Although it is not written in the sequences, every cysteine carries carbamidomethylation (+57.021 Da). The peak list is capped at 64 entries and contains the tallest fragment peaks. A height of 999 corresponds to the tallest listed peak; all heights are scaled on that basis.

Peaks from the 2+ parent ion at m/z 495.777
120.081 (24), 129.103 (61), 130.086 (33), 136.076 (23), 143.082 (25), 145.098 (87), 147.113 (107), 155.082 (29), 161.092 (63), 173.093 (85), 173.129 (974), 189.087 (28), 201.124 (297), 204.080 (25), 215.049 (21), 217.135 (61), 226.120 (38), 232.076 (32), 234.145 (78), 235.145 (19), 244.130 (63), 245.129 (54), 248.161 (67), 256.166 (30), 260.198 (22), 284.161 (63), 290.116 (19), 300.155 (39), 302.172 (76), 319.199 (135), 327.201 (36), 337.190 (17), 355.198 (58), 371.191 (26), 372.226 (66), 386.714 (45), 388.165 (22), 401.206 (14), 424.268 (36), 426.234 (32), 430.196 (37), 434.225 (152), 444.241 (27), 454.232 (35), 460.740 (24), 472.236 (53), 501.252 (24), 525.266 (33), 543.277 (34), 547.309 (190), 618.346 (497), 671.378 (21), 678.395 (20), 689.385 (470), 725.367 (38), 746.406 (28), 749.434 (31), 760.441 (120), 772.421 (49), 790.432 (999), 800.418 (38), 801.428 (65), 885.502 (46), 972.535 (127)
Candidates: {"SLTAALDATK": "confident"}
Modified residues: none | Backbone bonds with an ion: 8 of 9 | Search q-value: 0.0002 | Protein: GRIP and coiled-coil domain-containing protein 2-like isoform X1 (LOC113492738, A0A7E5VCZ7) | Position in protein: 844-853 | Organism: Trichoplusia ni | Observed mass: 989.539 Da | Residues the ladder does not order: S1-L2
Annotated peaks: y8 790.432; a2 173.129; y6 618.346; y7 689.385; b2 201.124; y5 547.309; y4 434.225; y3 319.199; y1 147.113; TA-CO internal 145.098; TA internal 173.093; b3 302.172; y2 248.161; TAA internal 244.130; b3-H2O 284.161; y1-H2O 129.103; b4-H2O 355.198; y8-H2O 772.421; y9-H2O 885.502; y8-H2O++ 386.714; ALD internal 300.155; TAA-H2O internal 226.120; y1-NH3 130.086; b5-H2O 426.234; AAL internal 256.166; TA-H2O internal 155.082; AALD internal 371.191; AA internal 143.082; y7-H2O 671.378; LDAT internal 401.206

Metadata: The study covers Spodoptera frugiperda and Trichoplusia ni. Experimental condition: strain: High Five; material: cells; extract: tryptic peptides, high pH reversed-phase prefractionated; method: MaxQuant Andromeda peak list, HCD FTMS. Protein cleavage by trypsin. Multiply charged fragments may be listed at their singly charged m/z, since the data were charge-deconvoluted.